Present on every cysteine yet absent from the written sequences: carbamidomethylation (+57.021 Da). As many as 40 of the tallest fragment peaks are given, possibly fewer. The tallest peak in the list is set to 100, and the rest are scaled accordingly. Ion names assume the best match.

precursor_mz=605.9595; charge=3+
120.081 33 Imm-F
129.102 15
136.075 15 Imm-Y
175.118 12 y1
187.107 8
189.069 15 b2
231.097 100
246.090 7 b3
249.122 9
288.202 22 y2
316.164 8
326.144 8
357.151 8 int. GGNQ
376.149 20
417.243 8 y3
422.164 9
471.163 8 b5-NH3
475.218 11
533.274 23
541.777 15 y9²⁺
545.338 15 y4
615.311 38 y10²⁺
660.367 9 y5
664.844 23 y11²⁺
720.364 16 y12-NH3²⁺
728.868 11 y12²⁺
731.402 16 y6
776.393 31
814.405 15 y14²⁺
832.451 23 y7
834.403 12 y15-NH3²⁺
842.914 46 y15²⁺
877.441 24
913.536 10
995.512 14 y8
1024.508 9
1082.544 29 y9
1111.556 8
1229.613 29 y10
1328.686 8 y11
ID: MGGNQVFSYTAN(+0.98)KEIR
Confidence in the match: very high
PTMs: deamidation on N12
Molecular formula: C78H122N22O26S
Calculated mass: 1814.8621 Da
Precursor mass error: -3.0 ppm
Share of listed intensity explained: 60%
Cleavages seen: 15 of 15
Source protein: Polypeptide N-acetylgalactosaminyltransferase 1 (GALNT1, Q10472)
Residues: 462-477
Taxon: Homo sapiens

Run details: Sample organism: Homo sapiens. The data were collected using HCD fragmentation.